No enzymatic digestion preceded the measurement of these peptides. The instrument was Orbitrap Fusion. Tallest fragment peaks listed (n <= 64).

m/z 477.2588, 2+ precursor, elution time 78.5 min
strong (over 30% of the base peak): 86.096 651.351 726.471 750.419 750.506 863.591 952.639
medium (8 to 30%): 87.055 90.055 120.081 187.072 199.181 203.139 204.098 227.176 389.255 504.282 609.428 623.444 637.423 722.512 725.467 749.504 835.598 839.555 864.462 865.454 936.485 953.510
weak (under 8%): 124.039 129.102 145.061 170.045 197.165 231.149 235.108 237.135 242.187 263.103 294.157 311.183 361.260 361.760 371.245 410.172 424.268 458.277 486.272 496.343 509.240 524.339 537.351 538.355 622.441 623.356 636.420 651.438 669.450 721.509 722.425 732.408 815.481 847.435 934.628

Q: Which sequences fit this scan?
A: KLFDFVNA
Certainty: very strong

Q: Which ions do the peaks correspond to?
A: 86.10 = immonium L/I, 87.06 = immonium N, 90.06 = y1, 120.08 = immonium F, 187.07 = y2-NH3, 204.10 = y2, 242.19 = b2, 361.26 = a3, 371.25 = b3-H2O, 389.26 = b3, 410.17 = int. FDF, 486.27 = b4-H2O, 504.28 = b4, 509.24 = int. FDFV, 623.36 = a5, 651.35 = b5, 722.43 = a6, 732.41 = b6-H2O, 750.42 = b6, 847.44 = b7-NH3, 864.46 = b7, 953.51 = parent